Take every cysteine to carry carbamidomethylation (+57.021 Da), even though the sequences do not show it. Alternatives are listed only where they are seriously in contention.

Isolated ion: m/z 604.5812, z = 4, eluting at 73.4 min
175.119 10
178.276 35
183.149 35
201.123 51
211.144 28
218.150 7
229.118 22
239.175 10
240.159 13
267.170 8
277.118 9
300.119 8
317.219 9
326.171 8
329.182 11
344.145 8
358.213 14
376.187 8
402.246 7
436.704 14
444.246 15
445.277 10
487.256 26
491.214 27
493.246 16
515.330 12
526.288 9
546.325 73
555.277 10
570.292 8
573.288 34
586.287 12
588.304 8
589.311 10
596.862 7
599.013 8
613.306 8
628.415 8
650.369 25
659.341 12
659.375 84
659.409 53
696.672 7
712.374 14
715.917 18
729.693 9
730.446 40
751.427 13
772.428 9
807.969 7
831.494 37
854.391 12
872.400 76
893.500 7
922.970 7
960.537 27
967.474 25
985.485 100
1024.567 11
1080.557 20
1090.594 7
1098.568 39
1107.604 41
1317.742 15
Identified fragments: internal-IP-CO 183.149 | y2-NH3 201.123 | internal-IP 211.144 | y2 218.150 | internal-DI 229.118 | internal-FE 277.118 | internal-PSD 300.119 | y3 317.219 | internal-TQV 329.182 | internal-PLF 358.213 | b8++ 436.704 | b4 444.246 | y4 445.277 | internal-PLFE 487.256 | b9++ 493.246 | internal-PSDII 526.288 | y5 546.325 | b5-H2O 555.277 | b5 573.288 | internal-PLFET 588.304 | b11-H2O++ 589.311 | y12-H2O++ 650.369 | internal-PLFETA 659.341 | y12++ 659.375 | y6 659.409 | y13++ 715.917 | y7 730.446 | y8 831.494 | b8-H2O 854.391 | b8 872.400 | y9 960.537 | b9-H2O 967.474 | b9 985.485 | b10-H2O 1080.557 | b10 1098.568 | y10 1107.604 | y12 1317.742
Assignment: KLSDEPSDIIPLFETAITQVAK
Certainty: 0.99
Mods: none; Formula: C109H179N25O36; Error: +0.5 ppm; Cleavages seen: 14 of 21; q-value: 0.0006; From protein: Minichromosome maintenance protein 5 (MCM5, P29496); Protein's organism: Saccharomyces cerevisiae; Order not fixed by the main ion series: K1-D4, P6-D8, P11-L12, A21-K22

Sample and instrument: Organism: Saccharomyces cerevisiae. Sample details: run type: fraction series; material: purified MCM2-7 double hexamer-Sld3/Sld7 protein complex; treatment: BS3 crosslinking; dose: 5 mM BS3; extract: tryptic peptides, size exclusion enriched crosslinked peptides; fraction: SEC fraction 7. The proteins underwent trypsin digestion. The peptides were measured on Orbitrap Fusion Lumos.